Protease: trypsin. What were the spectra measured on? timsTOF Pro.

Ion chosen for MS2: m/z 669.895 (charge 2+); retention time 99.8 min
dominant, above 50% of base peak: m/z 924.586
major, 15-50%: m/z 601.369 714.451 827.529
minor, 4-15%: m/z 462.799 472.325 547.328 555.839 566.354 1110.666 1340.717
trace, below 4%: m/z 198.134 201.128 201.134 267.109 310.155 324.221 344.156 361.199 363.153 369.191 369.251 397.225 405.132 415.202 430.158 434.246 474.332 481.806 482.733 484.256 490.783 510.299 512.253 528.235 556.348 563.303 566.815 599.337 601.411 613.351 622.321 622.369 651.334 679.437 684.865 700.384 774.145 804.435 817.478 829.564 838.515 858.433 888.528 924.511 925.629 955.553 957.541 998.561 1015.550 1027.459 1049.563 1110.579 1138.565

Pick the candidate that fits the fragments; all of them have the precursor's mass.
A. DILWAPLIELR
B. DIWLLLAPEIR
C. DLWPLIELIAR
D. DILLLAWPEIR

Option C: DLWPLIELIAR. Matched b and y ions: 2 for A, 5 for B, 10 for C and 3 for D.

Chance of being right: 0.99
Marked peaks:
472.325	y4
601.369	y5
714.451	y6
827.529	y7
924.586	y8
462.799	y8^2
1110.666	y9
555.839	y9^2
415.202	b3
512.253	b4
547.328	y9-NH3^2
484.256	a4
397.225	internal LWP
566.354	internal PLIEL
679.437	internal PLIELI